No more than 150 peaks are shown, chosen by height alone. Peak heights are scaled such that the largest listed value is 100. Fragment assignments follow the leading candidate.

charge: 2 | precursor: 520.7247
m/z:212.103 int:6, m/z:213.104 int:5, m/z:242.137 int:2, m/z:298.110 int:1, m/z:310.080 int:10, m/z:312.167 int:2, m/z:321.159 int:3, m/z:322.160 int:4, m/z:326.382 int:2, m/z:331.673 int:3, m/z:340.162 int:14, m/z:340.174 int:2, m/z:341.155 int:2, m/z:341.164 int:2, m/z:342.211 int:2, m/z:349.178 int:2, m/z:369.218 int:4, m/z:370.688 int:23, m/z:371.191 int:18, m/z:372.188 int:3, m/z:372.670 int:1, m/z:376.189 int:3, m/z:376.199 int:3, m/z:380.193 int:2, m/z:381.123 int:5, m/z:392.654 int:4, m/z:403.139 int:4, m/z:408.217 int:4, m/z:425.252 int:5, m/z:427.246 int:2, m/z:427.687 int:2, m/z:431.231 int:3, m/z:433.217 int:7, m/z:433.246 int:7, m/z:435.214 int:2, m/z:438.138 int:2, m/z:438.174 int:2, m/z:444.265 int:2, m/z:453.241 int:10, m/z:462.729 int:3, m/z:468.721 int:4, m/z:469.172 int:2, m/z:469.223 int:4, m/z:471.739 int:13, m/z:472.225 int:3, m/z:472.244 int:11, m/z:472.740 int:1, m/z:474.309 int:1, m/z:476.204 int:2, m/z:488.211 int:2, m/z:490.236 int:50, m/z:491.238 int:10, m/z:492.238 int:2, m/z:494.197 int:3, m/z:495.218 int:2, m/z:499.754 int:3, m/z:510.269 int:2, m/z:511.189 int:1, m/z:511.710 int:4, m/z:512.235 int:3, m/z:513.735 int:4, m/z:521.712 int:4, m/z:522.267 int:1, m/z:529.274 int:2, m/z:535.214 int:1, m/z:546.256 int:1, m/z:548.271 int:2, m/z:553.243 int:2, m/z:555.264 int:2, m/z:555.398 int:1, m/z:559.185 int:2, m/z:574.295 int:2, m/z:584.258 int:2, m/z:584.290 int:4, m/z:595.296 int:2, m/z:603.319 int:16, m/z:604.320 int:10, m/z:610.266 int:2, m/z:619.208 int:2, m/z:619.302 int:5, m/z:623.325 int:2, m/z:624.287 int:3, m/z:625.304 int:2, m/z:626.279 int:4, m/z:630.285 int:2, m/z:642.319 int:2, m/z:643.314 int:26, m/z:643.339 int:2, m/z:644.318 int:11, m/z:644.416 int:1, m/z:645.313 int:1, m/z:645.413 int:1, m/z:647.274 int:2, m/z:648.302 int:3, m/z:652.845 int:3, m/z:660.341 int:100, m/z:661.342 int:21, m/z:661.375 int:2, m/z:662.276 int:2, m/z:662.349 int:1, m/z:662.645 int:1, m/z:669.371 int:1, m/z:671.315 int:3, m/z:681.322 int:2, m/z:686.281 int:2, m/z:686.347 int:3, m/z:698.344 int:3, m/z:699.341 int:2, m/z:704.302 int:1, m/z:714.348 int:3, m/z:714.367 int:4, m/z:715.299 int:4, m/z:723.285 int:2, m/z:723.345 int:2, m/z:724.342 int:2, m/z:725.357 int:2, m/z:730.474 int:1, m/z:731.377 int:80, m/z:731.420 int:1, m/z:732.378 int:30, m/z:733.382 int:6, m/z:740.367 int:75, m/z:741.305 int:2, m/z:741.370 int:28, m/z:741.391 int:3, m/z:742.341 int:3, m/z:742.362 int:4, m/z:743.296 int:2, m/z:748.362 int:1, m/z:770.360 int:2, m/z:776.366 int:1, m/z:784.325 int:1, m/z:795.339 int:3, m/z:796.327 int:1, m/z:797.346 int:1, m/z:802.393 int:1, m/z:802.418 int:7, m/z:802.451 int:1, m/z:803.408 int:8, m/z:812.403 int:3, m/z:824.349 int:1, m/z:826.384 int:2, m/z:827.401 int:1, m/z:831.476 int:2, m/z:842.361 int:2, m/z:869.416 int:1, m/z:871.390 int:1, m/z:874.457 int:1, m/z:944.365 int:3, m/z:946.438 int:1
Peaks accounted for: y4 376.189 | y5 +G 433.217 | y6 +G 490.236 | y7 +L 603.319 | y8 +G 660.341 | y9 +A 731.377 | y10 +A 802.418 | b3 +S(ph)AA 310.080 | b5 +AG 438.138 | y6-H2O 472.225 | y8-NH3 643.314 | y8-NH3^2+ 322.160 | y9-NH3 714.348 | b3-H3PO4 212.103 | b5-H3PO4 340.162 | b6-H3PO4 453.241 | b7-H3PO4 510.269 | b10-H3PO4 681.322 | precursor-H3PO4^2+ 471.739 | b5-H3PO4 isotope 341.164 | precursor-H3PO4^2+ isotope 472.244 | y6 isotope 491.238 | y6 2nd isotope 492.238 | y7 isotope 604.320 | y8-NH3 isotope 644.318 | y8 isotope 661.342 | y8 2nd isotope 662.349 | y9 isotope 732.378 | y9 2nd isotope 733.382
Possible peptides: {"S(ph)AAAGLGGGGSR": "firm, 99%"}
Theoretical neutral mass: 1039.4448 Da
Mass error: -9.5 ppm
Bonds covered: 7 of 11
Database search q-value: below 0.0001
From protein: Oxysterol-binding protein-related protein 10 (OSBPL10, Q9BXB5)
Precursor neutral mass: 1039.435 Da
Order not shown by the fragments: S1-A2, G9-R12

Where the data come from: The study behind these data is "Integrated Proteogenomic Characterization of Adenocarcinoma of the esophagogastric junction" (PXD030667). The origin of the sample is Homo sapiens. Protease: trypsin. The peptides were measured on autoflex.